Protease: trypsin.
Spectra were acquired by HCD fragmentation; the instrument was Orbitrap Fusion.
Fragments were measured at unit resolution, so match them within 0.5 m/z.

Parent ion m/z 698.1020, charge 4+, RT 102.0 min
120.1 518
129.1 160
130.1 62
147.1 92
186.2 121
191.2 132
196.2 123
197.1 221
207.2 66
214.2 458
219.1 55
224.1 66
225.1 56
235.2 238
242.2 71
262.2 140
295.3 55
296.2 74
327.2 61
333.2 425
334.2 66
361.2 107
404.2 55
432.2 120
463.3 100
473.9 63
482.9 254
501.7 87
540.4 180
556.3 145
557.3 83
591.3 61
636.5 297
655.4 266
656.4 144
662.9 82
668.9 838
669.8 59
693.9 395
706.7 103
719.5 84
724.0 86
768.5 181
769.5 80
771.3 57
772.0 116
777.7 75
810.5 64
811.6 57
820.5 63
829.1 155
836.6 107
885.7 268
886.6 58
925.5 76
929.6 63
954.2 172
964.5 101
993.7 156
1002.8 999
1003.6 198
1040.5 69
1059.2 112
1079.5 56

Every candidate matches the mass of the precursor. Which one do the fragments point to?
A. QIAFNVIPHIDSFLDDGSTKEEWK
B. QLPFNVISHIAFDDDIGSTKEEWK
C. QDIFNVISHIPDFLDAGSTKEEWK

Which one? A, QIAFNVIPHIDSFLDDGSTKEEWK. Matches among the b and y ions: 21 for A, 10 for B and 9 for C.

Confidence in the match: confident
Peaks accounted for:
- 147.1: y1
- 333.2: y2
- 591.3: y4
- 719.5: y5
- 820.5: y6
- 964.5: y8
- 482.9: y8^2
- 1079.5: y9
- 540.4: y9^2
- 829.1: y14^2
- 885.7: y15^2
- 954.2: y16^2
- 636.5: y16^3
- 1002.8: y17^2
- 1059.2: y18^2
- 706.7: y18^3
- 777.7: y20^3
- 242.2: b2
- 129.1: y1-H2O
- 993.7: y17-H2O^2
- 224.1: b2-H2O
- 295.3: b3-H2O
- 556.3: b5-H2O
- 655.4: b6-H2O
- 768.5: b7-H2O
- 214.2: a2
- 432.2: a4
- 693.9: precursor-H2O^4
- 120.1: Imm-F
- 656.4: b6-H2O M+1